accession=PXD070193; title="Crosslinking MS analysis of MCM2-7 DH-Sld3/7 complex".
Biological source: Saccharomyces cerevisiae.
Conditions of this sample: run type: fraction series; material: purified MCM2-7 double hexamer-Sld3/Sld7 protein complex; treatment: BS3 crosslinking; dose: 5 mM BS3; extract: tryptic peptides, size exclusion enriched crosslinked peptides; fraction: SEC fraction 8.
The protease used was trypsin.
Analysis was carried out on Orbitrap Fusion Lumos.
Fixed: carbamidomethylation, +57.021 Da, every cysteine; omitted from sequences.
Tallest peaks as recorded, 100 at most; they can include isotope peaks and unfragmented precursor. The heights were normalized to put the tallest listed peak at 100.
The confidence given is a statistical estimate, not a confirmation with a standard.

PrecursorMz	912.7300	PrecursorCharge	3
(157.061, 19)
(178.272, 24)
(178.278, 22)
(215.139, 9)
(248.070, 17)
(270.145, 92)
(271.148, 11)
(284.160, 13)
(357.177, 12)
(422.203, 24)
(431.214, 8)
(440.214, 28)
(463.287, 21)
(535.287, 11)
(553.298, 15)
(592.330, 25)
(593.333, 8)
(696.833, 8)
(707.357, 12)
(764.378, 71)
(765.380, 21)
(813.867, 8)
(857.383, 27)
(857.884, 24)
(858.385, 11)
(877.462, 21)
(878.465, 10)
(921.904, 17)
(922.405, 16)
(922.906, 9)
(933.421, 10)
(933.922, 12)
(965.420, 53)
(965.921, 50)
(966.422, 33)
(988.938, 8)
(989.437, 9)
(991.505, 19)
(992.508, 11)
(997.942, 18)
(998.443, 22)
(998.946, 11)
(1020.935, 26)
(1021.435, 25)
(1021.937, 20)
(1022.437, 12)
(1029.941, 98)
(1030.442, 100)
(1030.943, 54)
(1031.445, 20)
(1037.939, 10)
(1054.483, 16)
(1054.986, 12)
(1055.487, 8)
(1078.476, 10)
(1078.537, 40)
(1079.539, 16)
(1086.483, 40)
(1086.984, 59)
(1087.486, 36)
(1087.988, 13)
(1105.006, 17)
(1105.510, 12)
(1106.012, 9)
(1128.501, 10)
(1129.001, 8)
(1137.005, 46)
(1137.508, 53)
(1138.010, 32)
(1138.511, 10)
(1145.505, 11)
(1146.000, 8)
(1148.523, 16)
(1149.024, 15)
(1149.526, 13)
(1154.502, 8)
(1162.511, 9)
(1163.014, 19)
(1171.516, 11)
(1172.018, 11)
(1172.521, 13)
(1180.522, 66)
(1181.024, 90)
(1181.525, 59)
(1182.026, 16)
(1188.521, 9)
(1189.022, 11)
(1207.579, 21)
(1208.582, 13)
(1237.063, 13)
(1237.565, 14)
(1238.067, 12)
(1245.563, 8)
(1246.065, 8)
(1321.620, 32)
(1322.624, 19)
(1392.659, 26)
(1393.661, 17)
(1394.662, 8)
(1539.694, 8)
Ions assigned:
463.29 y4
592.33 y5
707.36 y6
764.38 y7
877.46 y8
991.51 y9
1078.54 y10
1207.58 y11
1321.62 y12
1392.66 y13
696.83 y13 2+
1037.94 y19 2+
1188.52 y22 2+
248.07 b2
431.21 internal STIE
593.33 y5 isotope
765.38 y7 isotope
878.47 y8 isotope
992.51 y9 isotope
1079.54 y10 isotope
1189.02 y22 2+ isotope
1208.58 y11 isotope
1322.62 y12 isotope
1393.66 y13 isotope
1394.66 y13 2nd isotope
Best candidate: SCLSTIESESSM(diox)ANESNIGDESTKK
Probability: 0.75
Lower-ranked matches: anything else, probability 0.25
Precursor neutral mass: 2735.168 Da